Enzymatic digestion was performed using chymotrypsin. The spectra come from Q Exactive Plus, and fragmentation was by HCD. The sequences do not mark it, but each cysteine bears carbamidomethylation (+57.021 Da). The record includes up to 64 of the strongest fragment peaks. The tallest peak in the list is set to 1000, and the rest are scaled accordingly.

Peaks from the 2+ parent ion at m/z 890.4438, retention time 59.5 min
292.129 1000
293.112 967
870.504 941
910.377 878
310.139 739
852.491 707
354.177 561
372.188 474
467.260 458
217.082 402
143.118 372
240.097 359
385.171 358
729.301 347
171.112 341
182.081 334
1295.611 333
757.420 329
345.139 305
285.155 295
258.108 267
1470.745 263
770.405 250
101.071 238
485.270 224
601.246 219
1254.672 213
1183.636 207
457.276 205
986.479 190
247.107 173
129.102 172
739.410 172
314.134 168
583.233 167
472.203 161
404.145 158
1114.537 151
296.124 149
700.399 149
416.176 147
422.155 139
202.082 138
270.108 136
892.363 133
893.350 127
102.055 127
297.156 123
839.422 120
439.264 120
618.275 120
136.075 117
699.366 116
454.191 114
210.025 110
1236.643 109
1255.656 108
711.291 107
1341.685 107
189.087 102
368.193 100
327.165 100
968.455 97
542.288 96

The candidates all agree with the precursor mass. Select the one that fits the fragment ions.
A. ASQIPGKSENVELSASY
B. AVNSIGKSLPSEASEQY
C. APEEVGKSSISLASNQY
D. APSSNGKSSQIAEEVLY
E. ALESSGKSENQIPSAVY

Choice B, AVNSIGKSLPSEASEQY. Matches among the b and y ions: 1 for A, 14 for B, 3 for C, 1 for D and 2 for E.

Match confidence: almost certain, 99%
Peak identities: 182.081 [y1] | 310.139 [y2] | 910.377 [y8] | 1295.611 [y12] | 171.112 [b2] | 285.155 [b3] | 372.188 [b4] | 485.270 [b5] | 542.288 [b6] | 757.420 [b8] | 870.504 [b9] | 1183.636 [b12] | 1254.672 [b13] | 1470.745 [b15] | 292.129 [y2-18] | 293.112 [y2-17] | 422.155 [y3-17] | 892.363 [y8-18] | 893.350 [y8-17] | 354.177 [b4-18] | 467.260 [b5-18] | 739.410 [b8-18] | 852.491 [b9-18] | 143.118 [a2] | 457.276 [a5] | 189.087 [internal-SE-28] | 202.082 [internal-NS] | 217.082 [internal-SE] | 240.097 [internal-EQ-18] | 258.108 [internal-EQ] | 296.124 [internal-PSE-18] | 314.134 [internal-PSE] | 345.139 [internal-SEQ] | 385.171 [internal-PSEA] | 416.176 [internal-ASEQ] | 472.203 [internal-PSEAS] | 601.246 [internal-PSEASE] | 101.071 [imm(Q)] | 102.055 [imm(E)] | 136.075 [imm(Y)]